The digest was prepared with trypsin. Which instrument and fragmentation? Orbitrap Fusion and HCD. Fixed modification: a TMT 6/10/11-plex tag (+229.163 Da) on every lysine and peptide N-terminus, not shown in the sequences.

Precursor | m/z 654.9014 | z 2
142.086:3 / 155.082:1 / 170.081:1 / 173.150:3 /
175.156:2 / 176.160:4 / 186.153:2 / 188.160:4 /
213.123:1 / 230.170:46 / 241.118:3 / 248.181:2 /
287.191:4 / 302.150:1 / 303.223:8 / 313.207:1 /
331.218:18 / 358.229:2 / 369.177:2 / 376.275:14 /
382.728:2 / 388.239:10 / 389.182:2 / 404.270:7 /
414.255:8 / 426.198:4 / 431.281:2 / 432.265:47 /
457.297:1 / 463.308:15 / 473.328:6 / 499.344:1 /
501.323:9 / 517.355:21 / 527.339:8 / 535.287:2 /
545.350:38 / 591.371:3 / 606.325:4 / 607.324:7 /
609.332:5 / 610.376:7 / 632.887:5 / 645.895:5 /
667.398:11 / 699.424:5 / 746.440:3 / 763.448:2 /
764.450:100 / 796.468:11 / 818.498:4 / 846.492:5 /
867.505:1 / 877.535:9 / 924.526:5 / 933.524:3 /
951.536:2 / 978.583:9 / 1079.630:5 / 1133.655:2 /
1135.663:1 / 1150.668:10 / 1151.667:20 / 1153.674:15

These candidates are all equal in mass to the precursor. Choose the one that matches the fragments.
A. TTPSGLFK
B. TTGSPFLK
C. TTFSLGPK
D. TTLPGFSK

D

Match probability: 99%
Fragment ions: 764.45 y5, 432.27 b2, 230.17 intact tag, 545.35 b3, 517.36 a3, 331.22 b1, 463.31 y2, 376.28 y1, 667.40 y4, 877.54 y6, 978.58 y7, 414.26 b2-H2O, 527.34 b3-H2O, 303.22 a1, 404.27 a2, 610.38 y3, 645.90 p-H2O^2, 846.49 b6, 699.42 b5, 818.50 a6, 746.44 y5-H2O, 933.52 b7, 382.73 y5^2, 389.18 int PGFS, 302.15 int PGF, 155.08 int PG